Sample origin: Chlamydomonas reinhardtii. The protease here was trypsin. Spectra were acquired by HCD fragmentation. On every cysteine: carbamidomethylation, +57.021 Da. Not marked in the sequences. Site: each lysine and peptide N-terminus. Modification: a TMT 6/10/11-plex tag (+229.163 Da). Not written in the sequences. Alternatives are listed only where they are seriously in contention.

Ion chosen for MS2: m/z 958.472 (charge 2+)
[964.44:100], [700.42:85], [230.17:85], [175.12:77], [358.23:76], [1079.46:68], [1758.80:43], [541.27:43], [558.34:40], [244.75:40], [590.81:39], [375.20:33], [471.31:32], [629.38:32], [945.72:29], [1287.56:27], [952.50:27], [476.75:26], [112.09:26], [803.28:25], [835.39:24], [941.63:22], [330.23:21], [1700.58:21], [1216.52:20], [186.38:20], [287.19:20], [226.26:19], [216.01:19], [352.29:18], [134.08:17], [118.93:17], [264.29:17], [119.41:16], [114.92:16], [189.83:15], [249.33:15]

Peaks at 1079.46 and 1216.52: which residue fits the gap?
Here the gap is 137.06, a match for histidine (H) with its residue mass of 137.06.

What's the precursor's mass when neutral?
1914.929 Da, the result of (m/z minus 1.00728) times 2.

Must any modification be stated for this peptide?
No, nothing to report.

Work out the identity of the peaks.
{"175.12": "y1", "375.20": "y3", "835.39": "y7", "964.44": "y8", "1079.46": "y9", "1216.52": "y10", "1287.56": "y11", "287.19": "b1", "358.23": "b2", "471.31": "b3", "558.34": "b4", "629.38": "b5", "700.42": "b6", "952.50": "b8", "476.75": "b8^2", "541.27": "b9^2", "590.81": "b10^2", "330.23": "a2", "112.09": "imm(R-NH3)", "230.17": "cleaved tag"}

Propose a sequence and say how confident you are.
GALSAAHDEVMTEAER
Confidence: 99%

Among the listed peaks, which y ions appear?
y1, y3, y7, y8, y9, y10 and y11.

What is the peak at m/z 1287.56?
The ion at m/z 1287.56 is y11, corresponding to the last 11 residues (AHDEVMTEAER), charge 1+.

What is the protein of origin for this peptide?
Uncharacterized protein (CHLRE_12g531800v5, A8IVW2), residues 318 to 333.